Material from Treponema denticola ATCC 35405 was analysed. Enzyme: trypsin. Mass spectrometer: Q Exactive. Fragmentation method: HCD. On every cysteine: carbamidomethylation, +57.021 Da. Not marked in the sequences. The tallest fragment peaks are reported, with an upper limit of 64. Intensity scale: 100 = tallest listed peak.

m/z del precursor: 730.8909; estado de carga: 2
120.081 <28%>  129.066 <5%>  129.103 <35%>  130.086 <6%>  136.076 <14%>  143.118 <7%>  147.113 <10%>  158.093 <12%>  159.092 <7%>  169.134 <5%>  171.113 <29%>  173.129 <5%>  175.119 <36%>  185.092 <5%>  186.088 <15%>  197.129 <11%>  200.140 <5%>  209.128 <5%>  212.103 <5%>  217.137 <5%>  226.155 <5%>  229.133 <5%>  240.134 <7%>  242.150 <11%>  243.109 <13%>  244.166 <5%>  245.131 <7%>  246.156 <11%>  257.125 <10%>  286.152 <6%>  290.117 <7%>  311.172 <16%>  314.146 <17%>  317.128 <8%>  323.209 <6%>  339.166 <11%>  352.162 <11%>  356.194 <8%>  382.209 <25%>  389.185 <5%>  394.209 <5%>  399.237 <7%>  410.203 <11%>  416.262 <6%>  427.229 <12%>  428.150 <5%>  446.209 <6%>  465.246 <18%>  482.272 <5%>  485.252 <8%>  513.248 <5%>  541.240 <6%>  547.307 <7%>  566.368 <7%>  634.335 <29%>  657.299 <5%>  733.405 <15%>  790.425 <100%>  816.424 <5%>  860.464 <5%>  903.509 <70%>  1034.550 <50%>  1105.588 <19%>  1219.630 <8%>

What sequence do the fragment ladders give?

Precursor record: m/z 730.8909 | charge 2+ | neutral mass 1459.767 Da.

The y-ion series, read from the C-terminus, with a start of 19.018 (water plus a proton):
y1 175.119: +156.101 = R
y2 246.156: +71.037 = A
y4 416.262: +170.106 = a gap consistent with A + V, or G + L/I
y5 547.307: +131.045 = M
y6 634.335: +87.028 = S
y7 733.405: +99.070 = V
y8 790.425: +57.020 = G
y9 903.509: +113.084 = L/I
y10 1034.550: +131.041 = M
y11 1105.588: +71.038 = A
y12 1219.630: +114.042 = N
Step from the last y ion to MH+: 241.14 = a gap consistent with L/I + Q

b ladder from the N-terminus, baseline proton = 1.007:
b2 171.113: +170.106 = a gap consistent with A + V, or G + L/I
b3 242.150: +71.037 = A
b4 356.194: +114.044 = N
b5 427.229: +71.035 = A

Together the steps give {170.106}ANAMLGVSM{170.106}AR, with each open stretch written as its mass. Leu and Ile weigh the same, so both are written L.

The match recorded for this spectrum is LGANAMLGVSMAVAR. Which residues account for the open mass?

LG accounts for the 170.106 gap (calc. 170.106).
AV accounts for the 170.106 gap (calc. 170.106).
Peptide mass: 1459.764 Da (calculated).

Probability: 99%
Fragment ions: 790.425 y(8); 903.509 y(9); 1034.550 y(10); 175.119 y(1); 171.113 b(2); 634.335 y(6); 1105.588 y(11); 314.146 internal-GANA; 186.088 internal-AN; 733.405 y(7); 243.109 internal-GAN; 158.093 y(1)-NH3; 427.229 b(5); 339.166 b(4)-NH3; 246.156 y(2); 410.203 b(5)-NH3; 242.150 b(3); 257.125 internal-ANA; 317.128 internal-NAM; 356.194 b(4); 1219.630 y(12); 290.117 internal-SMA; 547.307 y(5); 245.131 internal-ML; 143.118 a(2); 399.237 y(4)-NH3; 541.240 b(6)-NH3; 416.262 y(4); 217.137 internal-ML-CO; 129.066 internal-GA; 229.133 y(2)-NH3; 389.185 internal-VSMA